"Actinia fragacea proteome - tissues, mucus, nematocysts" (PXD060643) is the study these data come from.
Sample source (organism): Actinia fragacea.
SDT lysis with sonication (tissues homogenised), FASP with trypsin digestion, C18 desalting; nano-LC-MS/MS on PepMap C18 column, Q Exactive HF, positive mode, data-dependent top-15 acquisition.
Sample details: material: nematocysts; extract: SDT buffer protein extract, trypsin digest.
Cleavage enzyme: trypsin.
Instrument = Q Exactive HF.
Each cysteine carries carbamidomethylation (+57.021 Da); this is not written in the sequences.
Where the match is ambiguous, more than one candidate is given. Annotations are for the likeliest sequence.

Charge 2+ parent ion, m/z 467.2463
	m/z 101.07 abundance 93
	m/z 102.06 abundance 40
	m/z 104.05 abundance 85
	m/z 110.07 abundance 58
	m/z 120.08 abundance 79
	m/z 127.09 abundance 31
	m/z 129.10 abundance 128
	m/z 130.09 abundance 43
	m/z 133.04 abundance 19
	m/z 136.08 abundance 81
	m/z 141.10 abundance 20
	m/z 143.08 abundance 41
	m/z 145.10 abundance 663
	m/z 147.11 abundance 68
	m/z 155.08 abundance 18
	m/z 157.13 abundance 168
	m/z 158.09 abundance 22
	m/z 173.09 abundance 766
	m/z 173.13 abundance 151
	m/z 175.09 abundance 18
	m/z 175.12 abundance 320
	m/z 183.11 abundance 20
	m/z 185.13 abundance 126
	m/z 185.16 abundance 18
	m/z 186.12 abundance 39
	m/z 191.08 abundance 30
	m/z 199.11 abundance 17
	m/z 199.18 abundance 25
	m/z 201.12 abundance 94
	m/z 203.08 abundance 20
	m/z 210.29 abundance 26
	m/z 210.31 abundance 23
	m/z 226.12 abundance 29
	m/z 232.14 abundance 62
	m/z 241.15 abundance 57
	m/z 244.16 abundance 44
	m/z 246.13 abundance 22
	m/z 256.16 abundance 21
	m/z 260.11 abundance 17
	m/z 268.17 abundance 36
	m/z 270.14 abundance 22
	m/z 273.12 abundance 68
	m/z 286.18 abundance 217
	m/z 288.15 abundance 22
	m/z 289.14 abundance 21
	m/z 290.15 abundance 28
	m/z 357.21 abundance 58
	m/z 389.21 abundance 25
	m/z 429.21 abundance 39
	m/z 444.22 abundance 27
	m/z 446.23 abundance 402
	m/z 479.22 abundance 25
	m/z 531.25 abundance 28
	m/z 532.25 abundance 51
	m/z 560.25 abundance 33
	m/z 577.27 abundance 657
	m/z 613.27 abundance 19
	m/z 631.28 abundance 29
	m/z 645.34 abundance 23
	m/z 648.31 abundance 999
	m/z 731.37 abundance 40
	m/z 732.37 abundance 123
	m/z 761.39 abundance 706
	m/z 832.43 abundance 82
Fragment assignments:
- y1 +R, 175.12
- y2 +D, 290.15
- y3 +V, 389.21
- y4 +G, 446.23
- y5 +M, 577.27
- y5 2+, 289.14
- y6 +A, 648.31
- y7 +L, 761.39
- y8 +A, 832.43
- b2 +TA, 173.09
- b3 +L, 286.18
- b4 +A, 357.21
- y1-NH3, 158.09
- y2-NH3, 273.12
- y4-NH3, 429.21
- y5-NH3, 560.25
- y6-NH3, 631.28
- b2-H2O, 155.08
- b3-H2O, 268.17
- a2, 145.10
- internal-AL-CO, 157.13
- internal-AM-CO, 175.09
- internal-AL, 185.13
- internal-AM, 203.08
- internal-ALA, 256.16
- internal-AMG, 260.11
- imm(M), 104.05
Peptide candidates:
1. TALAMGVDR (confident)
PTMs: none; Monoisotopic mass: 932.4750 Da; Precursor error: +3.3 ppm; Intensity explained: 76%; Bonds covered: 8 of 8; Neutral mass: 932.478 Da